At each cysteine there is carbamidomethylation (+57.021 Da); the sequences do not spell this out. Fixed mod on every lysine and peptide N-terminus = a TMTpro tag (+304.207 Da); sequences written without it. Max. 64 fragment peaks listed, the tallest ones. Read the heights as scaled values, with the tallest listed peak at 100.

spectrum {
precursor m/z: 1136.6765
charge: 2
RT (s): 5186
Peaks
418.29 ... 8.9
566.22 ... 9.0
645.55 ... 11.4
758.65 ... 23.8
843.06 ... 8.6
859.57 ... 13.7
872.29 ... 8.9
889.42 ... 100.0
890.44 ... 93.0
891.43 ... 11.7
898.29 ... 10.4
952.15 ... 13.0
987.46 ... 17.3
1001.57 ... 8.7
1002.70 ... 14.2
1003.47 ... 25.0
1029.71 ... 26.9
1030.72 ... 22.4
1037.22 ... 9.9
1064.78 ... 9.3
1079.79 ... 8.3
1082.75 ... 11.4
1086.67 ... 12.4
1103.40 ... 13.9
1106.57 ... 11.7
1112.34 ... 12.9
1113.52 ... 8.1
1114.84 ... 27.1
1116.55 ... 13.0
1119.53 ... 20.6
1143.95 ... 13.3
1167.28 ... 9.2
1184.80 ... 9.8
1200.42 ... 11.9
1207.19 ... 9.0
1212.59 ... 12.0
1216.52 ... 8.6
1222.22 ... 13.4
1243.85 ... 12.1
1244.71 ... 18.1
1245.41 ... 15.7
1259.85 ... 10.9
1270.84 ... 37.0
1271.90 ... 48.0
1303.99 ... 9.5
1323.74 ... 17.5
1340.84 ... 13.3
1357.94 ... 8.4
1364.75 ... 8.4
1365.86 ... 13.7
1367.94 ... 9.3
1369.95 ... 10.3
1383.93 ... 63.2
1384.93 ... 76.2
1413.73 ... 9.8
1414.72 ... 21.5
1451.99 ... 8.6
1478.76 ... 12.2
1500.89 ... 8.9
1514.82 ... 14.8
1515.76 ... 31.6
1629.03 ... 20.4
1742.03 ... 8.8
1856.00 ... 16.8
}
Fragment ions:
mz,ion
889.42,y7+
1002.70,y8+ +L
1243.85,y10+ +LQ
1413.73,y12+ +GL
1514.82,y13+ +T
418.29,b1+ +L
645.55,b3+ +NL
758.65,b4+ +L
859.57,b5+ +T
1029.71,b7+ +GL
1270.84,b9+ +LQ
1383.93,b10+ +L
1365.86,b10-H2O+
566.22,y4+ or y9++
1030.72,b7+ 13C
Call: LNLLTGLLQLPPELMFR (0.99)
Formula: C100[13C]7H179N23[15N]2O26S; Calculated mass: 2271.3349 Da; Error: +1.5 ppm; Matched intensity: 32%; Bonds covered: 7 of 16; Protein match: 2-oxoadipate dehydrogenase complex component E1 (Dhtkd1, A2ATU0); Location: 228-244; Protein's organism: Mus musculus

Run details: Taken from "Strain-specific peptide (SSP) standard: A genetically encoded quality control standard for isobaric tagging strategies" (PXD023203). The sample originates from Mus musculus. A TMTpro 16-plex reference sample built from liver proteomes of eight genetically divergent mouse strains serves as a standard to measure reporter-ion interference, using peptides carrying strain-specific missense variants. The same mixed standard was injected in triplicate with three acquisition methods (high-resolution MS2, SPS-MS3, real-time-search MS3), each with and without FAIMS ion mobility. Sample conditions: material: liver; mixed channels: liver from 8 mouse strains (129S1/SvImJ, A/J, C57BL/6J, CAST/EiJ, NOD/ShiLtJ, NZO/HlLtJ, PWK/PhJ, WSB/EiJ). The digestion used trypsin. The measurements used Orbitrap Eclipse as the mass spectrometer and CID for fragmentation. Expect fragment mass errors of up to 0.5 m/z.